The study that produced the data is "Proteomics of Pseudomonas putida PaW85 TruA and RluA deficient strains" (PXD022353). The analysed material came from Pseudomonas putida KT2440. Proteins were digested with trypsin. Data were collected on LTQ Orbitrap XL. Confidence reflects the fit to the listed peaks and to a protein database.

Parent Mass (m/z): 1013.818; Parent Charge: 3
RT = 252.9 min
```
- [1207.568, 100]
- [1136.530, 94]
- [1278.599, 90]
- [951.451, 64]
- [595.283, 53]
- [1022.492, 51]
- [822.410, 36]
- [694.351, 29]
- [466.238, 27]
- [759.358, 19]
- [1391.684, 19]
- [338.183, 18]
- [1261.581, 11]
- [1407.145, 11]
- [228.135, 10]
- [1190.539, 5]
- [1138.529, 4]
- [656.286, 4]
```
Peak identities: y2 +YR = 338.183, y3 +Q = 466.238, y4 +E = 595.283, y5 +V = 694.351, y6 +Q = 822.410, y7 +E = 951.451, y8 +A = 1022.492, y9 +N = 1136.530, y10 +A = 1207.568, y11 +A = 1278.599, y12 +L = 1391.684, b2 +QV = 228.135, b14++ = 759.358, y10-NH3 = 1190.539, y11-NH3 = 1261.581, b7-NH3 = 656.286
Peptide matches: {"QVTDTGAIDKMLDEMLAANAEQVEQYR": "99%"}
Mods: none
Elemental formula: C127H207N35O47S2
Calculated monoisotopic mass: 3038.4325 Da
Protein match: Aspartyl/glutamyl-tRNA(Asn/Gln) amidotransferase subunit B (gatB, Q88PC0)
Protein positions: 414-440
Organism: Pseudomonas putida
Observed mass: 3038.432 Da